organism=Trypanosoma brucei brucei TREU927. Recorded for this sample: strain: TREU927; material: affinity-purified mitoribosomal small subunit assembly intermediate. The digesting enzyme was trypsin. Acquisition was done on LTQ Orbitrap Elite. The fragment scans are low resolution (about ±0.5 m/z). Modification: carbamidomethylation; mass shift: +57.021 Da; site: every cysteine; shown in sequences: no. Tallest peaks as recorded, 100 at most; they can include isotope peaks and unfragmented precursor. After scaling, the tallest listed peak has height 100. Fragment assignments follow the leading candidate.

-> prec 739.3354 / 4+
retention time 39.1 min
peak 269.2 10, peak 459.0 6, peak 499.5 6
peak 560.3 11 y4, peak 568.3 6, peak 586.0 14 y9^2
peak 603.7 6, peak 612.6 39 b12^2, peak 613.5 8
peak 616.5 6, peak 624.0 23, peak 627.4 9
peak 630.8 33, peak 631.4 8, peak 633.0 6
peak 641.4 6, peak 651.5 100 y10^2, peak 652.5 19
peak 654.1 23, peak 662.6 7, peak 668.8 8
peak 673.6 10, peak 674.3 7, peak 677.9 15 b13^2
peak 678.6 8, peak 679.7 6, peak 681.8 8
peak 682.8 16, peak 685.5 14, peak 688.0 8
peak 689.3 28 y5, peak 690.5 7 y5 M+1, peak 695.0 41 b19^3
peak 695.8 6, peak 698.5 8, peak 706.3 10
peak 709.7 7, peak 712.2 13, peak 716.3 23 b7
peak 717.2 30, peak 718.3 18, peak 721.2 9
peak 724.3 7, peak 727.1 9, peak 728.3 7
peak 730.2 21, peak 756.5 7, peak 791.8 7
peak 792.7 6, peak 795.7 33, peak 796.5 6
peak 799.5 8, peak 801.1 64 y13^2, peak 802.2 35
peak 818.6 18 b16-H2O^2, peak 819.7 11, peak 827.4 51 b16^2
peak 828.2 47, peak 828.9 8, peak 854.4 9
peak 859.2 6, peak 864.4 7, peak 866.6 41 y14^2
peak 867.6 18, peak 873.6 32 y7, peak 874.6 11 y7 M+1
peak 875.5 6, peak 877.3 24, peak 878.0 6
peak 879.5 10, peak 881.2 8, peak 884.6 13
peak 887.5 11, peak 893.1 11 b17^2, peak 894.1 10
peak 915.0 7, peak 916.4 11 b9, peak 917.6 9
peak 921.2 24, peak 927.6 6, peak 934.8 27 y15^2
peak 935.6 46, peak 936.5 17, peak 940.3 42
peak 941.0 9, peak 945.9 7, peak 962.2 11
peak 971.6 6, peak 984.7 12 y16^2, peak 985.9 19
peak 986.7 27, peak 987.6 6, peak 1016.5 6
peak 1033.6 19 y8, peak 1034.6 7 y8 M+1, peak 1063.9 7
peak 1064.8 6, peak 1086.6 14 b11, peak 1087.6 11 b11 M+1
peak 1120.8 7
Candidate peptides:
* HGTVTGYLSAVHMPSDMHCAIEQQER (confidence 99%)
Backbone bonds with an ion: 12 of 25; Protein match: CCHC-type domain-containing protein (28H13.350, Q586W3); Residues: 251-276; Protein's organism: Trypanosoma brucei; Measured neutral mass: 2953.312 Da